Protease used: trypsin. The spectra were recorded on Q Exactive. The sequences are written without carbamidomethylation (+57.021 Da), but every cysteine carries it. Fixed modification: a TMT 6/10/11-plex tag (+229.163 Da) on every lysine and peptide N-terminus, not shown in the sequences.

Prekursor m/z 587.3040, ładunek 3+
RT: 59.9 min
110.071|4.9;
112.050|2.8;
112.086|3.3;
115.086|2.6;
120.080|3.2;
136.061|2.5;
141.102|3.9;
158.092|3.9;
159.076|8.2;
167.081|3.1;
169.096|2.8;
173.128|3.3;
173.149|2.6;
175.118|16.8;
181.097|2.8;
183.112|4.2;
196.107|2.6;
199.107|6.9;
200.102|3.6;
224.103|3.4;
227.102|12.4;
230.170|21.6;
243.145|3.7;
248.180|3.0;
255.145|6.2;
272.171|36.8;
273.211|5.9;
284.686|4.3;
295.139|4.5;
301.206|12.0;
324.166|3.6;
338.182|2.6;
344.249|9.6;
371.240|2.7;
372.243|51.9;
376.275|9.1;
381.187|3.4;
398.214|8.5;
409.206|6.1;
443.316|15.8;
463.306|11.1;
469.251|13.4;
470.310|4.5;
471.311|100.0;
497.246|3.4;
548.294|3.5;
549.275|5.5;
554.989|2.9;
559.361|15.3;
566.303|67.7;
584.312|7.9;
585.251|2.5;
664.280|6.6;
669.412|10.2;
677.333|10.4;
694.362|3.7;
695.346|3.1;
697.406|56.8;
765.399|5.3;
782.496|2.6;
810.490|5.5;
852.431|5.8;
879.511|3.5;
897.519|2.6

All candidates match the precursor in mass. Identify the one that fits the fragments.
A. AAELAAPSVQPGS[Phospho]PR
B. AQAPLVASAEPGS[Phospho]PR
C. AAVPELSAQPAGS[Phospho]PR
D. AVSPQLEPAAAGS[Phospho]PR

The peptide is AAVPELSAQPAGS[Phospho]PR (C). Count the b and y ions that match: 4 for A, 3 for B, 9 for C and 3 for D.

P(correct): 0.99
Peak labels:
* 112.09 = imm R-NH3
* 141.10 = int PA-CO
* 158.09 = y1-NH3
* 159.08 = int SA
* 169.10 = int PA
* 175.12 = y1
* 199.11 = int PE-CO
* 200.10 = int AQ
* 227.10 = int PE
* 230.17 = tag ion
* 255.15 = y2-NH3
* 272.17 = y2
* 273.21 = a1
* 301.21 = b1
* 344.25 = a2
* 372.24 = b2
* 398.21 = y4-H3PO4
* 443.32 = a3
* 469.25 = y5-H3PO4
* 471.31 = b3
* 566.30 = y6-H3PO4
* 664.28 = y6
* 669.41 = a5
* 694.36 = y7-H3PO4
* 697.41 = b5
* 765.40 = y8-H3PO4
* 782.50 = a6
* 810.49 = b6
* 852.43 = y9-H3PO4
* 879.51 = b7-H2O
* 897.52 = b7